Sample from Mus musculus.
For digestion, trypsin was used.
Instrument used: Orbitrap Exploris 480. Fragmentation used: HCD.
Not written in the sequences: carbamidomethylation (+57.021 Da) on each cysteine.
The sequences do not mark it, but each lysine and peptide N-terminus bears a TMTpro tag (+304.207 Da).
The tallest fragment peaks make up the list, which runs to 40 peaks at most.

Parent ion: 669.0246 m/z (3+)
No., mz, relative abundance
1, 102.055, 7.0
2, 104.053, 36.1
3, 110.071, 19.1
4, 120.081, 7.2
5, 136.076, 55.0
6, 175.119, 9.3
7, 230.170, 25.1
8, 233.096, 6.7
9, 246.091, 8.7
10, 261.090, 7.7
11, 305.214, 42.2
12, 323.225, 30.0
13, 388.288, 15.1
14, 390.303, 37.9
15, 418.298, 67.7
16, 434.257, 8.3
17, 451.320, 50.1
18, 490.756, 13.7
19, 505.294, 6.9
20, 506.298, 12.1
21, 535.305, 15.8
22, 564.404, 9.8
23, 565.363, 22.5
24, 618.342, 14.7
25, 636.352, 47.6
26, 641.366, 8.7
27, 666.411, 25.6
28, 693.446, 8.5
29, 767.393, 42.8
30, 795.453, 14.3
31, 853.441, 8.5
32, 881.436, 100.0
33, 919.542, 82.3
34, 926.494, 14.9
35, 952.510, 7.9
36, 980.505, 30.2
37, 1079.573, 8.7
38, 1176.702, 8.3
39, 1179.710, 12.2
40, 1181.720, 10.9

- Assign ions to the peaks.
  451.320 is y(1) +K; 565.363 is y(2) +N; 666.411 is y(3) +T; 795.453 is y(4) +E; 926.494 is y(5) +M; 535.305 is b(2) +TE; 636.352 is b(3) +T; 767.393 is b(4) +M; 881.436 is b(5) +N; 980.505 is b(6) +V; 1079.573 is b(7) +V; 618.342 is b(3)-H2O; 853.441 is a(5); 952.510 is a(6); 233.096 is internal-TM; 246.091 is internal-MN; 261.090 is internal-ME; 102.055 is Imm-E; 104.053 is Imm-M; 305.214 is tag ion

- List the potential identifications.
  TETMNVVMETNK, confident

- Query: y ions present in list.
  y1, y2, y3, y4 and y5.

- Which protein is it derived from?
  Nucleoprotein TPR (Tpr, F6ZDS4), residues 1340 to 1351.

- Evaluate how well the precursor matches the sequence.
  theoretical_mz=669.0245; error=+0.1 ppm.

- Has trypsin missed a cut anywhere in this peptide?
  Zero missed sites.